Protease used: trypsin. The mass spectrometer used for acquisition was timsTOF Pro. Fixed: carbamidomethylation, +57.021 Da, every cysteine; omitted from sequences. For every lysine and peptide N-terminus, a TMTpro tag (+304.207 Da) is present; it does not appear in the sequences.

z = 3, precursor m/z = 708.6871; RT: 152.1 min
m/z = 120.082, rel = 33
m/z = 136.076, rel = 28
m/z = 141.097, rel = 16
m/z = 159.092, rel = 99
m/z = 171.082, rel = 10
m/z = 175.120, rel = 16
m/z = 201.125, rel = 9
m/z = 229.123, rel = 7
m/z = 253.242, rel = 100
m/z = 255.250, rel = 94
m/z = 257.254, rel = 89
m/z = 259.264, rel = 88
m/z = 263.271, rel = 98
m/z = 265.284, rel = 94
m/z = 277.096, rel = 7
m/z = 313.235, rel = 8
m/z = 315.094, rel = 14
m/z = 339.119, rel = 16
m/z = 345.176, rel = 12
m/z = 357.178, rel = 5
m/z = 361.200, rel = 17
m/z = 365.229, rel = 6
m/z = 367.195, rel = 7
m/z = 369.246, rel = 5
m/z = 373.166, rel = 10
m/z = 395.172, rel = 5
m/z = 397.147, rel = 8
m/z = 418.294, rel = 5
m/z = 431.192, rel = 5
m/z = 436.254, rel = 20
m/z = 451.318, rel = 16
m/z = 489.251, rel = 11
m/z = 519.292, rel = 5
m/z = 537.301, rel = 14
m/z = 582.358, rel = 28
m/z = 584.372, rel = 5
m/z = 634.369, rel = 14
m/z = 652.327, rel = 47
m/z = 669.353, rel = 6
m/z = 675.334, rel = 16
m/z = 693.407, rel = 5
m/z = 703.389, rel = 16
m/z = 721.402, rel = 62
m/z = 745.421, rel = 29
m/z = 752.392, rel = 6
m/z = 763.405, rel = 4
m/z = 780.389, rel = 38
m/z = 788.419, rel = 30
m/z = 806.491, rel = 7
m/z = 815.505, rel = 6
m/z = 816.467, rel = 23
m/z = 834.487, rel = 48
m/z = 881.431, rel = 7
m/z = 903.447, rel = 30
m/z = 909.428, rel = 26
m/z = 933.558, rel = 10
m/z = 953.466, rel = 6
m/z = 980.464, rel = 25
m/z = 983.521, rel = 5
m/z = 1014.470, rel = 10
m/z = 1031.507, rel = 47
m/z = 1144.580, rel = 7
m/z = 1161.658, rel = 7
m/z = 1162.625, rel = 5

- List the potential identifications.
  MTDQEAIQDLWQWR - 0.99

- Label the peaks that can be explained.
  Imm-W 159.092, y7 1031.507, b3 652.327, b4 780.389, y5 788.419, y6 903.447, b5 909.428, b6 980.464, b1 436.254, y2 361.200, y4 675.334, y1 175.120, b2 537.301, y3 489.251, y7-NH3 1014.470, y8 1144.580, a5 881.431, a4 752.392, b2-H2O 519.292, internal-IQD 357.178

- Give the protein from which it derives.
  Nucleophosmin (LOC100761791, A0A8C2LDB4), residues 276 to 289 (other genes whose proteins hold it: 4).

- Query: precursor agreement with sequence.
  With a calculated m/z of 708.6883, the error comes to -1.7 ppm.